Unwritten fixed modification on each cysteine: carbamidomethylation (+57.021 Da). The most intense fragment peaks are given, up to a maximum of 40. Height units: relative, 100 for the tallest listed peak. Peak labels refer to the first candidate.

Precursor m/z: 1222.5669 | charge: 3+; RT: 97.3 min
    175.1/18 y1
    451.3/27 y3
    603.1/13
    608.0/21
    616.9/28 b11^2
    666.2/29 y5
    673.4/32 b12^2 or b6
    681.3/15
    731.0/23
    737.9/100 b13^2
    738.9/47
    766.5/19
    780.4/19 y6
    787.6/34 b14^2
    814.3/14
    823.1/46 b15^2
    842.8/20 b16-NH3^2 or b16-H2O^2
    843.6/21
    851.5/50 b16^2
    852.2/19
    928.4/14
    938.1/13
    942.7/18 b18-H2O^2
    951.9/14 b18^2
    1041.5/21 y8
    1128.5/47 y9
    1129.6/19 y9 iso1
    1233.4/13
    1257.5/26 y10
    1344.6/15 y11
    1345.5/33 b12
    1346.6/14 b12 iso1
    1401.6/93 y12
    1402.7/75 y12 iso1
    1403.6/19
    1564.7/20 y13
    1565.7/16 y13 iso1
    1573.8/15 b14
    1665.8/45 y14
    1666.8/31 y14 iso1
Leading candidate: LMGSHM(ox)SQNTEIEVAGLSVTYGSESNFNSQYLR (55%); else LM(ox)GSHMSQNTEIEVAGLSVTYGSESNFNSQYLR (40%)
Positional isomers that this scan does not fully resolve.
Protein: Apolipoprotein Bb, tandem duplicate 1 isoform X1 (apobb.1, A0A8M2B7H0)
Taxon: Danio rerio

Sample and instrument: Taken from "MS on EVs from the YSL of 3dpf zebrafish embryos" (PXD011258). Sampled organism(s): Danio rerio. Sample details: material: extracellular vesicles. Proteins were cut into peptides with trypsin. Instrument = LTQ Orbitrap; fragmentation = HCD. Fragments were measured at unit resolution, so match them within 0.5 m/z.